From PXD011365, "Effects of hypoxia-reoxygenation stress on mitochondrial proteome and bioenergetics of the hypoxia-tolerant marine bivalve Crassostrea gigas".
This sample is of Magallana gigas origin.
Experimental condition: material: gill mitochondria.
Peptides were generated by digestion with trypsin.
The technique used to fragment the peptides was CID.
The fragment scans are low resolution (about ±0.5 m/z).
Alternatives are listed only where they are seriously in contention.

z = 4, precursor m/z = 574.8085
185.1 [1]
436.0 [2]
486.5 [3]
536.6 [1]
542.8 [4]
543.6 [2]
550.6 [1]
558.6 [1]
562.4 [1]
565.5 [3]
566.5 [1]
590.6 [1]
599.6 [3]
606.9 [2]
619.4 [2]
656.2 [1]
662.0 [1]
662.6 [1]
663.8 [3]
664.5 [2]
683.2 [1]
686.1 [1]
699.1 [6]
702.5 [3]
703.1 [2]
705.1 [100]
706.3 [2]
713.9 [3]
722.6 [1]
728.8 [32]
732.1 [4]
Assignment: IAGAESLTKDLLLTGHEDGTVR [firm]
PTMs: none
Chemical formula: C98H166N28O35
Mass error: -0.9 ppm
Matched intensity: 74%
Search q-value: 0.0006
Observed mass: 2295.205 Da
Residues the ladder does not order: A2-L11, T14-R22
Identified fragments: y20 3+ or b14-H2O 2+ (705.1), y21 3+ (728.8), y10 2+ (542.8), y11 2+ (599.6), y9 2+ (486.5)